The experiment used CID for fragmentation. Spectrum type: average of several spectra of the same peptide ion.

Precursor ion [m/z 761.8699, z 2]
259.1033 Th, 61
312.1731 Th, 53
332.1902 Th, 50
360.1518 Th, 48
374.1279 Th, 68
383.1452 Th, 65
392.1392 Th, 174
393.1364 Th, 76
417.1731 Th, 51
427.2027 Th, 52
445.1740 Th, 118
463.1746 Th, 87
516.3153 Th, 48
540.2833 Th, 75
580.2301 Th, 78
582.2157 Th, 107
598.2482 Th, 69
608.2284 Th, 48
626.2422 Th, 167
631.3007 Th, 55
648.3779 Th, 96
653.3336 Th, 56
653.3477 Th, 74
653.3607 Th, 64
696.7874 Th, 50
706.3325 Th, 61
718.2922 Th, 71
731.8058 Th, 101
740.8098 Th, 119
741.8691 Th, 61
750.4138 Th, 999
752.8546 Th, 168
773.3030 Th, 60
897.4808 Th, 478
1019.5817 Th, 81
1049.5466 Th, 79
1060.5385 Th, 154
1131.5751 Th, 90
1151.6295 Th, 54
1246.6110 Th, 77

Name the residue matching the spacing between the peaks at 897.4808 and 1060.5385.
A gap of 163.0577 fits tyrosine (Y), residue mass 163.0633.

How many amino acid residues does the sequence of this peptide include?
It contains 12 residues.

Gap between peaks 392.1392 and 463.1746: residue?
A difference of 71.0354 is observed; it matches alanine (A), residue mass 71.0371.

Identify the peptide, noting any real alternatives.
EFDAYFPILDHR
Reliability: 99%

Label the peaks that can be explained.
{"259.10": "b2-H2O", "312.17": "y2", "374.13": "b3-H2O", "392.14": "b3", "393.14": "b3 M+1", "427.20": "y3", "463.17": "b4", "540.28": "y4", "598.25": "a5", "608.23": "b5-H2O", "626.24": "b5", "653.36": "y5", "750.41": "y6", "752.85": "prec-H2O^2", "773.30": "b6", "897.48": "y7", "1060.54": "y8", "1131.58": "y9", "1246.61": "y10"}

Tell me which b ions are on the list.
b3, b4, b5 and b6.